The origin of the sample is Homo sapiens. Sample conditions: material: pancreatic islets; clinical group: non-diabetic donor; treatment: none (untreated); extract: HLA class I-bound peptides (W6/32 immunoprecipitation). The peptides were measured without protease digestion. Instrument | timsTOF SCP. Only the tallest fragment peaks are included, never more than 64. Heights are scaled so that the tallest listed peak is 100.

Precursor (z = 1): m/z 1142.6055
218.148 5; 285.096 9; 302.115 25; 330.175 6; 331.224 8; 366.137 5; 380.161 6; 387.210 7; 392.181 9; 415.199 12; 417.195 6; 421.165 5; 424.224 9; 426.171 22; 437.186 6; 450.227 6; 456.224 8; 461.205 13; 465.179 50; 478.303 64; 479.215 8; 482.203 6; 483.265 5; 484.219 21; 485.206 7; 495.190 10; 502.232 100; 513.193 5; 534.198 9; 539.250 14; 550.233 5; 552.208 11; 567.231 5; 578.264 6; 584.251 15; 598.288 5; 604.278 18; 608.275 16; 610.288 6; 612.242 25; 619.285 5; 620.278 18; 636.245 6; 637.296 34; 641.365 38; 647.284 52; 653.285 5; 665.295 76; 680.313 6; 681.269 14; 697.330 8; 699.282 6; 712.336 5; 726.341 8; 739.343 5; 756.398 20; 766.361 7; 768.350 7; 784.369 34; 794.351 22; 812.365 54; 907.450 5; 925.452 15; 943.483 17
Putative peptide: SIWDYFIAK
Chance of being right: 99%
Modifications: none
Error: +15.3 ppm
Explained intensity: 68%
Backbone bonds with an ion: 5 of 8
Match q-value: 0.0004
Taxon: Homo sapiens
Order not fixed by the main ion series: S1-W3, A8-K9
Fragment assignments: {"y2+": 218.148, "int(WD)": 302.115, "b3+": 387.210, "int(IWD)": 415.199, "int(YFI)": 424.224, "int(DYF)": 426.171, "int(WDY)": 465.179, "y4+": 478.303, "b4-H2O+": 484.219, "b4+": 502.232, "int(DYFI)": 539.250, "int(IWDY)": 578.264, "int(WDYF)": 612.242, "a5+": 637.296, "y5+": 641.365, "b5-H2O+": 647.284, "b5+": 665.295, "y6+": 756.398, "a6+": 784.369, "b6-H2O+": 794.351, "b6+": 812.365, "b7-H2O+": 907.450, "b7+": 925.452}